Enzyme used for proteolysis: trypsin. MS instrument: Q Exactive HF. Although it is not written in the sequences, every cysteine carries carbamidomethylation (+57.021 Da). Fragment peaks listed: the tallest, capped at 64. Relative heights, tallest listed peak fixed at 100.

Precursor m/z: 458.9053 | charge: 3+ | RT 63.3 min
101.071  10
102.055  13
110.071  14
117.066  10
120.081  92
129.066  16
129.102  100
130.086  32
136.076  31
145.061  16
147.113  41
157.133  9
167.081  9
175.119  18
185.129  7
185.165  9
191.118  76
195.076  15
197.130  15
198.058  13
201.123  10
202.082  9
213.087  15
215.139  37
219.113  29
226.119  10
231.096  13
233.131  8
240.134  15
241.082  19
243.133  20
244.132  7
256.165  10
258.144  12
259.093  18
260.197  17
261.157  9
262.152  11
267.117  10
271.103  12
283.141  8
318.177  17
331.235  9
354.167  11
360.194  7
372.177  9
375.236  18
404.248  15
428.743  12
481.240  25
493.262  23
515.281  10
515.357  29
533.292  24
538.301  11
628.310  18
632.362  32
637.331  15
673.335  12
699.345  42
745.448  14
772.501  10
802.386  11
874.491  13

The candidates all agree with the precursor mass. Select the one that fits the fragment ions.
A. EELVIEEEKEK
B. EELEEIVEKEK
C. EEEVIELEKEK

B
b and y ions matched to peaks: 5 for A, 8 for B and 4 for C.

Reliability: 99%
Matched peaks: a1 at 102.055, y1-H2O at 129.102, y1-NH3 at 130.086, y1 at 147.113, a2 at 231.096, b2-H2O at 241.082, y2-H2O at 258.144, b2 at 259.093, b3-H2O at 354.167, b3 at 372.177, y3 at 404.248, y7-H2O++ at 428.743, y8-H2O++ at 493.262, y4-H2O at 515.281, y4 at 533.292, y5 at 632.362, y6 at 745.448, y7 at 874.491
Probable co-eluting peptide: AFAFYGNK [z=2] - b2 at 219.113, y2 at 261.157, y3 at 318.177, y4 at 481.240, y5 at 628.310, y6 at 699.345